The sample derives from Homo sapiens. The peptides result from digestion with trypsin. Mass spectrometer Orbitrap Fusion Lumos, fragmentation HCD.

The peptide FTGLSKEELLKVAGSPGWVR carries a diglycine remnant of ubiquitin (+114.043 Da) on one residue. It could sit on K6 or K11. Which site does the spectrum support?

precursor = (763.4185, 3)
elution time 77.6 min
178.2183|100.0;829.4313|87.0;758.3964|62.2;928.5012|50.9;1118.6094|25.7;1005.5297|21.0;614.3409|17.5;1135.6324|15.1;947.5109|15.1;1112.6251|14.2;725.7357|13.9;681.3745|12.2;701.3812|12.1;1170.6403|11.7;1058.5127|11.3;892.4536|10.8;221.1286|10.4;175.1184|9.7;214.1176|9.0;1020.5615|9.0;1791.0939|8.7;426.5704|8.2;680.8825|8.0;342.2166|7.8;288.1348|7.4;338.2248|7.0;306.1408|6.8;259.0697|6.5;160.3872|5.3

The modification is assigned to K11: FTGLSKEELLK(gg)VAGSPGWVR. Supporting ion data: b9+ at 1005.5297, b10+ at 1118.6094 and y10+ at 1170.6403. Fit: K11, not K6.

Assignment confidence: 99%
Matched peaks:
mz,ion
829.4313,y8+
758.3964,y7+
928.5012,y9+
1118.6094,b10+
1005.5297,b9+
614.3409,y5+
701.3812,y6+
1170.6403,y10+
892.4536,b8+
221.1286,a2+
175.1184,y1+
1020.5615,y18++
680.8825,b11++
342.2166,internal K(gg)V
288.1348,b3-H2O+
306.1408,b3+